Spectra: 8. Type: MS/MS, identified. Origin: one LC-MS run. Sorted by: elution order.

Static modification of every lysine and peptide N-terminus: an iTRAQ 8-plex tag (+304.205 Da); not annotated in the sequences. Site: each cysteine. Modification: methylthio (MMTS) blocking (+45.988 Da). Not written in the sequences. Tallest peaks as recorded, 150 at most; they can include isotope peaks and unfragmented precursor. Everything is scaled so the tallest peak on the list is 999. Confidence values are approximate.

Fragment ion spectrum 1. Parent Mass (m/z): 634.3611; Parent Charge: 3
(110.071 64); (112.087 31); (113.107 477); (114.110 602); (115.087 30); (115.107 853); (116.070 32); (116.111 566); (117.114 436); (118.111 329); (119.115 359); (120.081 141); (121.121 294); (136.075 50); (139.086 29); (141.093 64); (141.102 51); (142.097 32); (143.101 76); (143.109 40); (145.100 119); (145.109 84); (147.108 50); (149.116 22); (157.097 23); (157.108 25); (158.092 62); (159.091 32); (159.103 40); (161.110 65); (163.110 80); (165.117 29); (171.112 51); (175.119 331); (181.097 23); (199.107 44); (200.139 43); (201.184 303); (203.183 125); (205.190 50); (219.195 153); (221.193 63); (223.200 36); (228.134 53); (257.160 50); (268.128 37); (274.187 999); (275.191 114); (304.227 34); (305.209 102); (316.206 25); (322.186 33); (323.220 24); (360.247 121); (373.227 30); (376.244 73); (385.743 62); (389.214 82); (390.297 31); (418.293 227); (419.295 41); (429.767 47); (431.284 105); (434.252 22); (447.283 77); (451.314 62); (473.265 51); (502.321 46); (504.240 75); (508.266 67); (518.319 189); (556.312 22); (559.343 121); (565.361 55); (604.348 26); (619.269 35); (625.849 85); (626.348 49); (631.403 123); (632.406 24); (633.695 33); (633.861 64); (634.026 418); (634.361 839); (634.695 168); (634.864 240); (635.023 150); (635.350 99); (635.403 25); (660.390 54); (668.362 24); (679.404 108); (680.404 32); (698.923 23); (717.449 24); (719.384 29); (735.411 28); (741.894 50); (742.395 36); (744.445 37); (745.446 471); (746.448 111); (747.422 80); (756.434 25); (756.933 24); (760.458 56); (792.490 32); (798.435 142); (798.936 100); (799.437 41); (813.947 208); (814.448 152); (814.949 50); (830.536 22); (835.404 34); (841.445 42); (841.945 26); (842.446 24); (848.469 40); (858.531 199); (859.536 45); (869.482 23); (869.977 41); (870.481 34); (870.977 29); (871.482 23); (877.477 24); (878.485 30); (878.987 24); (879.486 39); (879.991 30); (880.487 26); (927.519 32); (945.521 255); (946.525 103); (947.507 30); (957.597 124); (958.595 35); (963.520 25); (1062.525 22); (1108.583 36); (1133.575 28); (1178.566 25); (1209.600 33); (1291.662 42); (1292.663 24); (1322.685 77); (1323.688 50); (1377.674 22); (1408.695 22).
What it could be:
#1 LFNLGKDDDVR isolated at M+1 (confidence 99%)
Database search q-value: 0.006
Fragment matches: 112.087: imm(R-NH3); 113.107: reporter ion; 114.110: reporter ion; 115.107: reporter ion; 116.111: reporter ion; 117.114: reporter ion; 118.111: reporter ion; 119.115: reporter ion; 121.121: reporter ion; 157.108: y1-H2O; 158.092: y1-NH3; 175.119: y1; 257.160: y2-NH3; 274.187: y2; 275.191: y2+i; 389.214: y3; 390.297: a1; 418.293: b1; 419.295: b1+i; 504.240: y4; 565.361: b2; 619.269: y5; 634.026: precursor^3; 634.361: precursor^3+i; 634.695: precursor^3+2i; 668.362: y9^2; 679.404: b3; 680.404: b3+i; 698.923: b7^2; 717.449: int NLGK; 741.894: y10^2; 742.395: y10^2+i; 756.434: b8^2; 756.933: b8^2+i; 792.490: b4; 813.947: b9^2; 814.448: b9^2+i; 814.949: b9^2+2i; 1108.583: y7

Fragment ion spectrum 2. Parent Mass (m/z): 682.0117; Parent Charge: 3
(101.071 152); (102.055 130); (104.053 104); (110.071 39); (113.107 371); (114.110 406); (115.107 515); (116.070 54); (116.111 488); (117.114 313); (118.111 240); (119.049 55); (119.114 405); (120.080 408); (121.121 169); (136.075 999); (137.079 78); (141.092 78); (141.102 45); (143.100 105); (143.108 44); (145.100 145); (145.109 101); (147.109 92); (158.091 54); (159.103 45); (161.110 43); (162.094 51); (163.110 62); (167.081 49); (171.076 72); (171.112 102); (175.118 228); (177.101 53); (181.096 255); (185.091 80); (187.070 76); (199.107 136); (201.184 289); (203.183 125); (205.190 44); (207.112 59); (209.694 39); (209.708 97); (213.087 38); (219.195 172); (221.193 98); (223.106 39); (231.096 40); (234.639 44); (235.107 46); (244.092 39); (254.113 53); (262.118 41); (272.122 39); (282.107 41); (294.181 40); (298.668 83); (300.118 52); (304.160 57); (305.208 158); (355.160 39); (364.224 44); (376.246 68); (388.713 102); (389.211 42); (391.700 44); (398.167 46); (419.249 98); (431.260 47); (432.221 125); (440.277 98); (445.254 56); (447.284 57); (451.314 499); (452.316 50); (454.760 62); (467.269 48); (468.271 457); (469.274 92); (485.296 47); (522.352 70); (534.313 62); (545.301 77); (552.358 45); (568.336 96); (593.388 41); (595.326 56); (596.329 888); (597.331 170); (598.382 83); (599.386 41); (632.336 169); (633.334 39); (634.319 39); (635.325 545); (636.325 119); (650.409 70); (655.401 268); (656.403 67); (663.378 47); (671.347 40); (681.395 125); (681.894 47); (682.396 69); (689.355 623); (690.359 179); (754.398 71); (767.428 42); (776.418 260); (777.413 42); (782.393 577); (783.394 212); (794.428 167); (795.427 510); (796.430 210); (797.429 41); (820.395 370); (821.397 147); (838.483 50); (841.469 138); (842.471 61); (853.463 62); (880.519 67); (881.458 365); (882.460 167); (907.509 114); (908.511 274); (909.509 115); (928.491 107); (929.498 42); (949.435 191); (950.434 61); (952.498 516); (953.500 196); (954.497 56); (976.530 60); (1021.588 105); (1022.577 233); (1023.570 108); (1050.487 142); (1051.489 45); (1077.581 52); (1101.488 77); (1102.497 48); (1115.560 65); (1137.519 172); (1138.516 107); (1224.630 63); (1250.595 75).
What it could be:
#1 YQPTLSTEMGSLQER (confidence 99%)
Precursor error: -5.7 ppm | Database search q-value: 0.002 | Termini: one end was not made by the enzyme
Fragment matches: 101.071: imm(Q); 102.055: imm(E); 104.053: imm(M); 113.107: reporter ion; 114.110: reporter ion; 115.107: reporter ion; 116.111: reporter ion; 117.114: reporter ion; 118.111: reporter ion; 119.114: reporter ion; 121.121: reporter ion; 136.075: imm(Y); 137.079: imm(Y)+i; 158.091: y1-NH3; 175.118: y1; 304.160: y2; 305.208: intact tag; 432.221: y3; 440.277: a1; 468.271: b1; 469.274: b1+i; 545.301: y4; 568.336: a2; 596.329: b2; 597.331: b2+i; 632.336: y5; 633.334: y5+i; 671.347: y6-H2O; 689.355: y6; 690.359: y6+i; 776.418: b4-H2O; 794.428: b4; 820.395: y7; 821.397: y7+i; 907.509: b5; 949.435: y8; 950.434: y8+i; 976.530: b6-H2O; 1050.487: y9; 1051.489: y9+i; 1077.581: b7-H2O; 1137.519: y10; 1138.516: y10+i; 1224.630: b8; 1250.595: y11

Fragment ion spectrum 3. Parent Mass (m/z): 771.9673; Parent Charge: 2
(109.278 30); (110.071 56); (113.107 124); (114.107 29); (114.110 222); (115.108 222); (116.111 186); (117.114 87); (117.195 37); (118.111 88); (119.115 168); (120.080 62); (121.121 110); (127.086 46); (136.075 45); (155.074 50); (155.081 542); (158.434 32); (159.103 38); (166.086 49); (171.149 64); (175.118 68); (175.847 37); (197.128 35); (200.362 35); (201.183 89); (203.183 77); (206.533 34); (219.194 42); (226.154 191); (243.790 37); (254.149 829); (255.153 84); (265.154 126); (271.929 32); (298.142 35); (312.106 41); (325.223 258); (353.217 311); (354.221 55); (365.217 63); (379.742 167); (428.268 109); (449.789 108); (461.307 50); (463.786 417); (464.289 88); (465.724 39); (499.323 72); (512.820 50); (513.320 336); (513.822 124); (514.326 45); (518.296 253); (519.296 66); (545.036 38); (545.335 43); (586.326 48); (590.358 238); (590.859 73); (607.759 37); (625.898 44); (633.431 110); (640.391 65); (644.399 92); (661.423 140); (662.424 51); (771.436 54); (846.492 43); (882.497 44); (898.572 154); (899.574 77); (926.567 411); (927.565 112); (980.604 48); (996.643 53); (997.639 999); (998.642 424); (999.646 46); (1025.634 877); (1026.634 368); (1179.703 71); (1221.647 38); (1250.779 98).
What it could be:
#1 RTVPPAVPGVVF (confidence 99%)
Precursor error: -2.3 ppm | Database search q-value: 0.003 | Termini: one end was not made by the enzyme
Fragment matches: 113.107: reporter ion; 114.107: reporter ion; 114.110: reporter ion; 115.108: reporter ion; 116.111: reporter ion; 117.114: reporter ion; 118.111: reporter ion; 119.115: reporter ion; 121.121: reporter ion; 166.086: y1; 254.149: int VPG; 255.153: int VPG+i; 265.154: y2; 353.217: int VPGV; 354.221: int VPGV+i; 365.217: int VPPA; 461.307: b1; 463.786: b6^2; 464.289: b6^2+i; 513.320: b7^2; 513.822: b7^2+i; 514.326: b7^2+2i; 518.296: y5; 519.296: y5+i; 545.335: b2-NH3; 590.358: b9^2; 590.859: b9^2+i; 633.431: a3; 644.399: b3-NH3; 661.423: b3; 662.424: b3+i; 882.497: y9; 898.572: a6; 899.574: a6+i; 926.567: b6; 927.565: b6+i; 997.639: a7; 998.642: a7+i; 999.646: a7+2i; 1025.634: b7; 1026.634: b7+i; 1179.703: b9

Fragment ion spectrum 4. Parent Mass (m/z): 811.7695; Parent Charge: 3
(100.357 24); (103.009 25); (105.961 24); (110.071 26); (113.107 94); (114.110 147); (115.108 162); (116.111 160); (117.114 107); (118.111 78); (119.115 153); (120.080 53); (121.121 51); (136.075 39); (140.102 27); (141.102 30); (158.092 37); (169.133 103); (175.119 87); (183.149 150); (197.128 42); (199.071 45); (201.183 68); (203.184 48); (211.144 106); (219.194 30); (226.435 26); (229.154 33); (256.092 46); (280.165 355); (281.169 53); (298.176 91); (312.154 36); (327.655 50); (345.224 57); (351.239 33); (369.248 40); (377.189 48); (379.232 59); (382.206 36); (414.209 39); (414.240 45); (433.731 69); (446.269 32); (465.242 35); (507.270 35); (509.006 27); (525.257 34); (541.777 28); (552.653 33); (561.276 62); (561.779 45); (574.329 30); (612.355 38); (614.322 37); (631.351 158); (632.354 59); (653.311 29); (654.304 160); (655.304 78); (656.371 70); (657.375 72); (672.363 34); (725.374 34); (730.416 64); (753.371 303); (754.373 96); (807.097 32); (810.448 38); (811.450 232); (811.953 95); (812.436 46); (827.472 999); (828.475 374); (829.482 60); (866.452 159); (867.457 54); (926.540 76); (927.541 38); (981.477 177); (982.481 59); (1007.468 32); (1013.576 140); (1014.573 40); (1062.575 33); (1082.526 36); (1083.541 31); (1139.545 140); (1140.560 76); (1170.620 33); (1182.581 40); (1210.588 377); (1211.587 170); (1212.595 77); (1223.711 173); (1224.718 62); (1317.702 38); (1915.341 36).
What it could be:
#1 GM[Dioxidation]EVIDTGAPLSVPVGGATLGR (confidence 90%)
Precursor error: -0.9 ppm
Fragment matches: 113.107: reporter ion; 114.110: reporter ion; 115.108: reporter ion; 116.111: reporter ion; 117.114: reporter ion; 118.111: reporter ion; 119.115: reporter ion; 121.121: reporter ion; 158.092: y1-NH3; 169.133: int VP-CO; 175.119: y1; 183.149: int PL-CO; 197.128: int VP; 211.144: int PL; 280.165: int PLS-H2O; 281.169: int PLS-H2O+i; 298.176: int PLS; 345.224: y3; 382.206: int PVGGA; 414.240: y9^2; 446.269: y4; 525.257: b2; 574.329: y6; 612.355: y13^2; 614.322: y7-NH3; 631.351: y7; 632.354: y7+i; 654.304: b3; 655.304: b3+i; 725.374: a4; 730.416: y8; 753.371: b4; 754.373: b4+i; 827.472: y9; 828.475: y9+i; 829.482: y9+2i; 866.452: b5; 867.457: b5+i; 926.540: y10; 927.541: y10+i; 981.477: b6; 982.481: b6+i; 1013.576: y11; 1014.573: y11+i; 1082.526: b7; 1139.545: b8; 1210.588: b9; 1211.587: b9+i; 1212.595: b9+2i; 1223.711: y13; 1224.718: y13+i

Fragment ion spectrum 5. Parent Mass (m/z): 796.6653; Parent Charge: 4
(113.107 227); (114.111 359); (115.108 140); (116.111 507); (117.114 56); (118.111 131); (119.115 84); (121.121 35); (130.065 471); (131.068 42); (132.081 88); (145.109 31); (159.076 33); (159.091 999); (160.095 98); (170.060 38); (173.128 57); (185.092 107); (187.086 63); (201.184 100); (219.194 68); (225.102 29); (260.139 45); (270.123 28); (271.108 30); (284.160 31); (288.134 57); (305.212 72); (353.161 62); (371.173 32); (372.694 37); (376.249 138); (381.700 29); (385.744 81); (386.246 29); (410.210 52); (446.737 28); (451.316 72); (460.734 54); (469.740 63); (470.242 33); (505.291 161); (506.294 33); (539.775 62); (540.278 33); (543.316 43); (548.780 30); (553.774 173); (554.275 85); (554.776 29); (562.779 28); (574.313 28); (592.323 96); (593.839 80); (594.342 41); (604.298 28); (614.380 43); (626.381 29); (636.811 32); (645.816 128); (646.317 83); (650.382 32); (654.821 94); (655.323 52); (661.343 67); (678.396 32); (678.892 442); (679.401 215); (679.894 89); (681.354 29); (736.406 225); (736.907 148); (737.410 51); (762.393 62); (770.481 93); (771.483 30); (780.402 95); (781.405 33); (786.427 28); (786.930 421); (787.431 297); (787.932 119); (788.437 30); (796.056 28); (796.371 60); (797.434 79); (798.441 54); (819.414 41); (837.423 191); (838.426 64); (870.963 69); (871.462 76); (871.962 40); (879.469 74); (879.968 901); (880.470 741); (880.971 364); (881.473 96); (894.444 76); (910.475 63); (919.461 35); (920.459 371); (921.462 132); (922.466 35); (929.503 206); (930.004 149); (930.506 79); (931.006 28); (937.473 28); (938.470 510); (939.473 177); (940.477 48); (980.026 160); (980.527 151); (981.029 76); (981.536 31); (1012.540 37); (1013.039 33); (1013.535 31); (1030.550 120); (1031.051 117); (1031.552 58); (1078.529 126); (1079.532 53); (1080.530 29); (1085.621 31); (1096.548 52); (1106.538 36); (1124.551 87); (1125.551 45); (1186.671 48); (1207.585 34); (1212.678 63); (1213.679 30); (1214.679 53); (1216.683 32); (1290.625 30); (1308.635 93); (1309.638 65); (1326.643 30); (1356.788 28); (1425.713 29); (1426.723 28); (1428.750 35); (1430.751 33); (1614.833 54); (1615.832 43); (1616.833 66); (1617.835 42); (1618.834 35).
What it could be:
#1 AESSTGTWTTVWTDGLTSLDRYK (confidence 99%)
Precursor error: -0.8 ppm | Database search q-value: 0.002 | Termini: one end was not made by the enzyme
Fragment matches: 113.107: reporter ion; 114.111: reporter ion; 115.108: reporter ion; 116.111: reporter ion; 117.114: reporter ion; 118.111: reporter ion; 119.115: reporter ion; 121.121: reporter ion; 159.076: int TG; 159.091: imm(W); 160.095: imm(W)+i; 260.139: int TW-CO; 270.123: int TW-H2O; 288.134: int TW; 305.212: intact tag; 376.249: b1; 385.744: y3^2; 386.246: y3^2+i; 451.316: y1; 505.291: b2; 506.294: b2+i; 543.316: y6^2; 574.313: b3-H2O; 592.323: b3; 593.839: y7^2; 594.342: y7^2+i; 614.380: y2; 650.382: y8^2; 661.343: b4-H2O; 678.892: y9^2; 736.406: y10^2; 736.907: y10^2+i; 737.410: y10^2+2i; 762.393: b5-H2O; 770.481: y3; 771.483: y3+i; 780.402: b5; 781.405: b5+i; 786.930: y11^2; 787.431: y11^2+i; 787.932: y11^2+2i; 788.437: y11^2+3i; 819.414: b6-H2O; 837.423: b6; 838.426: b6+i; 870.963: y12-H2O^2; 871.462: y12-H2O^2+i; 871.962: y12-H2O^2+2i; 879.968: y12^2; 880.470: y12^2+i; 880.971: y12^2+2i; 881.473: y12^2+3i; 910.475: a7; 920.459: b7-H2O; 921.462: b7-H2O+i; 922.466: b7-H2O+2i; 929.503: y13^2; 930.004: y13^2+i; 930.506: y13^2+2i; 931.006: y13^2+3i; 938.470: b7; 939.473: b7+i; 940.477: b7+2i; 980.026: y14^2; 980.527: y14^2+i; 981.029: y14^2+2i; 981.536: y14^2+3i; 1030.550: y15^2; 1031.051: y15^2+i; 1031.552: y15^2+2i; 1085.621: y6; 1096.548: a8; 1106.538: b8-H2O; 1124.551: b8; 1125.551: b8+i; 1186.671: y7; 1207.585: b9-H2O; 1308.635: b10-H2O; 1309.638: b10-H2O+i; 1326.643: b10; 1425.713: b11; 1426.723: b11+i

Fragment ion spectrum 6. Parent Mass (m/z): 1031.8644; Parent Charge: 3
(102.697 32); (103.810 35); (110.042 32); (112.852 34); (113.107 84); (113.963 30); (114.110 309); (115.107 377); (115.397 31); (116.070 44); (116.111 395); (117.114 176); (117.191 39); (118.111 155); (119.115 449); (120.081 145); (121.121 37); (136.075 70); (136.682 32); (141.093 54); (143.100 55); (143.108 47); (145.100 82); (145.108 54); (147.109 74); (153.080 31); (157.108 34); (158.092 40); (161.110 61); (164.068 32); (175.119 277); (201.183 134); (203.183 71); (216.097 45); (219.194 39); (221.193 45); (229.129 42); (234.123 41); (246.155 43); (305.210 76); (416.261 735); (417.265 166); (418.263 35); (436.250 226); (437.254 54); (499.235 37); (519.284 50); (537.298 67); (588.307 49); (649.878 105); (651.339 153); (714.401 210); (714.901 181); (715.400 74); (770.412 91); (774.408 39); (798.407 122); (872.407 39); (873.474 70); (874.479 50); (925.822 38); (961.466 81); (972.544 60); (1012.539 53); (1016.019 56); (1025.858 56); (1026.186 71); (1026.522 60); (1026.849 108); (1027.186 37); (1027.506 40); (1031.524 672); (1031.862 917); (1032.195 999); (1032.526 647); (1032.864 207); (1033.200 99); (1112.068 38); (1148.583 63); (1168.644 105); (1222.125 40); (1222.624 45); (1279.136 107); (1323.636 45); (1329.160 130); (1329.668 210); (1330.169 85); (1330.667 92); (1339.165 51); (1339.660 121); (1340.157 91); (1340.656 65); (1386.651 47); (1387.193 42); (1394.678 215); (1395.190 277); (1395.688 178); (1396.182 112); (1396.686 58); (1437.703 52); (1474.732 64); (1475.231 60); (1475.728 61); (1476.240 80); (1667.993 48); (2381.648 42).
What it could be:
#1 MTNFYTNFQVDEIGRVVSVGDGIAR isolated at M+1 (confidence 99%)
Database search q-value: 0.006
Fragment matches: 113.107: reporter ion; 114.110: reporter ion; 115.107: reporter ion; 116.111: reporter ion; 117.114: reporter ion; 118.111: reporter ion; 119.115: reporter ion; 121.121: reporter ion; 136.075: imm(Y); 157.108: y1-H2O; 158.092: y1-NH3; 175.119: y1; 216.097: int TN; 229.129: y2-NH3; 246.155: y2; 305.210: intact tag; 416.261: y4; 417.265: y4+i; 436.250: b1; 437.254: b1+i; 519.284: b2-H2O; 537.298: b2; 588.307: y6; 649.878: y13^2; 651.339: b3; 714.401: y14^2; 714.901: y14^2+i; 715.400: y14^2+2i; 770.412: a4; 774.408: y8; 798.407: b4; 873.474: y9; 874.479: y9+i; 961.466: b5; 972.544: y10; 1016.019: y19^2; 1025.858: precursor-NH3^3; 1026.186: precursor-NH3^3+i; 1026.522: precursor-NH3^3+2i; 1026.849: precursor-NH3^3+3i; 1031.524: precursor^3; 1031.862: precursor^3+i; 1032.195: precursor^3+2i; 1032.526: precursor^3+3i; 1168.644: y12-NH3; 1323.636: b8; 1329.160: y24^2; 1329.668: y24^2+i; 1330.169: y24^2+2i; 1330.667: y24^2+3i; 1339.165: b21^2; 1339.660: b21^2+i; 1340.157: b21^2+2i; 1340.656: b21^2+3i

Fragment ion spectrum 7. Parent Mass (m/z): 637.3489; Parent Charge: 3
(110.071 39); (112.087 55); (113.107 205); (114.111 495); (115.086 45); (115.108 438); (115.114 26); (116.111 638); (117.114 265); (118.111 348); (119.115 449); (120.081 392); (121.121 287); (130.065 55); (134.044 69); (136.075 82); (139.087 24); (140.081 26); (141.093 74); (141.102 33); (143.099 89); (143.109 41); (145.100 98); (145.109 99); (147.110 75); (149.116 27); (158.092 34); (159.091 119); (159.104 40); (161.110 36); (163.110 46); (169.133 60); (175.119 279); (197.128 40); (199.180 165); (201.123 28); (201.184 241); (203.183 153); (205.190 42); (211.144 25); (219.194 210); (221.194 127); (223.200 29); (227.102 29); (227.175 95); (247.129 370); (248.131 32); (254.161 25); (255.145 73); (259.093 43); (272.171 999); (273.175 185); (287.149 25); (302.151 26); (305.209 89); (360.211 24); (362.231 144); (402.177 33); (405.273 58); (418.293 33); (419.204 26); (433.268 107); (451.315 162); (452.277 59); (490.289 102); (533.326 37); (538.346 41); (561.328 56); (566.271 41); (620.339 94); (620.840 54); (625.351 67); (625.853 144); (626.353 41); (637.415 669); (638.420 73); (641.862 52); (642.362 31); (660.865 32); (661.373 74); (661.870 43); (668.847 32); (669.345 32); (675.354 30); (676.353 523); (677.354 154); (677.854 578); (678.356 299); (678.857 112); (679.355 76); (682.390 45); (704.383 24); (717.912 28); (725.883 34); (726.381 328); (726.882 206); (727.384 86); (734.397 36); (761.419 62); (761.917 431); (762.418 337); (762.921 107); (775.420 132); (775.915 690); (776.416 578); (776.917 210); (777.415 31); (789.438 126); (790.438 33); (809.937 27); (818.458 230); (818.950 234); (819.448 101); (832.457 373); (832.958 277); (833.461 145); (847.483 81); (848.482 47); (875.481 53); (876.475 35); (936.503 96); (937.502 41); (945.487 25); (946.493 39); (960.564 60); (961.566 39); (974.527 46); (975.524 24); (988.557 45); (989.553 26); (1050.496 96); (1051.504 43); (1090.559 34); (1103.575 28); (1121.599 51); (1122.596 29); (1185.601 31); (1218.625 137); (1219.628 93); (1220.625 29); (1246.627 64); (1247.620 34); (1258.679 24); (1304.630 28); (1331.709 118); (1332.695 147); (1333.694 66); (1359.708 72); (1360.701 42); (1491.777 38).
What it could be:
#1 GAGADIFFRDPVLLD (confidence 99%)
Precursor error: -0.2 ppm | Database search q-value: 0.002 | Termini: one end was not made by the enzyme
Fragment matches: 112.087: imm(R-NH3); 113.107: reporter ion; 114.111: reporter ion; 115.108: reporter ion; 115.114: reporter ion; 116.111: reporter ion; 117.114: reporter ion; 118.111: reporter ion; 119.115: reporter ion; 121.121: reporter ion; 134.044: y1; 247.129: y2; 248.131: y2+i; 305.209: intact tag; 360.211: y3; 362.231: b1; 405.273: a2; 419.204: int FRD; 433.268: b2; 490.289: b3; 561.328: b4; 566.271: int FFRD; 620.339: b9^2; 620.840: b9^2+i; 668.847: b10-H2O^2; 669.345: b10-H2O^2+i; 675.354: y11^2; 676.353: b5; 677.354: b5+i; 677.854: b10^2; 678.356: b10^2+i; 678.857: b10^2+2i; 679.355: b10^2+3i; 726.381: b11^2; 726.882: b11^2+i; 727.384: b11^2+2i; 775.915: b12^2; 776.416: b12^2+i; 776.917: b12^2+2i; 777.415: b12^2+3i; 789.438: b6; 790.438: b6+i; 832.457: b13^2; 832.958: b13^2+i; 833.461: b13^2+2i; 936.503: b7; 937.502: b7+i; 974.527: y8; 975.524: y8+i; 1103.575: y9-H2O; 1121.599: y9; 1122.596: y9+i; 1331.709: y11-H2O

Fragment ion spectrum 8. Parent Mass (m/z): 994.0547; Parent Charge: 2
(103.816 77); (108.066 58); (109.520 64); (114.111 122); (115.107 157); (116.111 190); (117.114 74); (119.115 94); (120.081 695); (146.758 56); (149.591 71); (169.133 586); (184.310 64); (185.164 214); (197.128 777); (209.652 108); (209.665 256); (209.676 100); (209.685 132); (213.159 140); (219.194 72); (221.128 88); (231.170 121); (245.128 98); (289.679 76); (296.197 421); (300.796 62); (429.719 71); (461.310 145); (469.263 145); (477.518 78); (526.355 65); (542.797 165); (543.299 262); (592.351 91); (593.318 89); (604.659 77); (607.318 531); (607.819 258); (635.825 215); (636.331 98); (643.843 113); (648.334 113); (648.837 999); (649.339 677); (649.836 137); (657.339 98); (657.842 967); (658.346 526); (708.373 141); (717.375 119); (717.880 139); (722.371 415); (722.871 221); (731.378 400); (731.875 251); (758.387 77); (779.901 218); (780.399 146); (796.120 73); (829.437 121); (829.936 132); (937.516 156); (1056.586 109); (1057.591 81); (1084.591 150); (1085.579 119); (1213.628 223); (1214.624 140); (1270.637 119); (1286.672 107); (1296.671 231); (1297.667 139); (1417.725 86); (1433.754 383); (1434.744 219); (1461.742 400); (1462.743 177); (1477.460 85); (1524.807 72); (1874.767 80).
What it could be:
#1 RMPTFFETFPVVLV (confidence 99%)
Precursor error: -0.4 ppm | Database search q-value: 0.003 | Termini: one end was not made by the enzyme
Fragment matches: 114.111: reporter ion; 115.107: reporter ion; 116.111: reporter ion; 117.114: reporter ion; 119.115: reporter ion; 169.133: int PV-CO; 197.128: int PV; 213.159: y2-H2O; 231.170: y2; 245.128: int FP; 296.197: int PVV; 461.310: b1; 526.355: y5; 592.351: b2; 607.318: b7^2; 607.819: b7^2+i; 648.837: b8-H2O^2; 649.339: b8-H2O^2+i; 649.836: b8-H2O^2+2i; 657.842: b8^2; 658.346: b8^2+i; 722.371: b9-H2O^2; 722.871: b9-H2O^2+i; 731.378: b9^2; 731.875: b9^2+i; 779.901: b10^2; 780.399: b10^2+i; 829.437: b11^2; 829.936: b11^2+i; 937.516: b5; 1056.586: a6; 1057.591: a6+i; 1084.591: b6; 1213.628: b7; 1214.624: b7+i; 1296.671: b8-H2O; 1297.667: b8-H2O+i; 1433.754: a9; 1461.742: b9; 1462.743: b9+i

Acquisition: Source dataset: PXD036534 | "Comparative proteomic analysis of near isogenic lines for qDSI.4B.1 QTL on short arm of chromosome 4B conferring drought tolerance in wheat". This sample is of Triticum aestivum origin. Sample conditions: strain: near-isogenic line pair qDSI.4B.1-8; material: flag leaf; time: 7 days after anthesis; fraction: 8. Enzyme: trypsin. Mass spectrometer: Q Exactive HF.